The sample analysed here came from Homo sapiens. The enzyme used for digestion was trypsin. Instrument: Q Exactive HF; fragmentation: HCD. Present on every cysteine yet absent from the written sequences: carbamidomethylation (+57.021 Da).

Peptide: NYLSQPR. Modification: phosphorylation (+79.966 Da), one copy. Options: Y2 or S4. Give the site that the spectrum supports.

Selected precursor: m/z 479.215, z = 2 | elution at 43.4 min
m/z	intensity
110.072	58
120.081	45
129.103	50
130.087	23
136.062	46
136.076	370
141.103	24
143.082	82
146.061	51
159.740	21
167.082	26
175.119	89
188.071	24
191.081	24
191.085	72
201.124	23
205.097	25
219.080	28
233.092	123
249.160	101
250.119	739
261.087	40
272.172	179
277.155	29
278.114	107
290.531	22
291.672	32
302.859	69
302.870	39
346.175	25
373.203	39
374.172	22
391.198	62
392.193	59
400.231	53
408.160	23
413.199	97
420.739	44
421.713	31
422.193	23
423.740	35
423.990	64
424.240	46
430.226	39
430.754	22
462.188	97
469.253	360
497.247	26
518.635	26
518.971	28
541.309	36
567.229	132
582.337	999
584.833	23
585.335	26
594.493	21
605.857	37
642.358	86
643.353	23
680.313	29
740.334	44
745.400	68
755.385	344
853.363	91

Site assignment: S4 (NYLS(+79.97)QPR). The ions b2 at 278.114, b3 at 391.198 and y4 at 567.229 fit S4 and not Y2.

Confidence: almost certain
Fragment annotation: imm. Y (136.076), y1 (175.119), internal YL-CO (249.160), a2 (250.119), b2-NH3 (261.087), y2 (272.172), internal YL (277.155), b2 (278.114), y5-H3PO4 2+ (291.672), y6-H3PO4 2+ (373.203), b3-NH3 (374.172), b3 (391.198), y3 (400.231), y6 2+ (422.193), parent-H3PO4 2+ (430.226), y4-H3PO4 (469.253), y4 (567.229), y5-H3PO4 (582.337), y5 (680.313), y6-H3PO4 (745.400)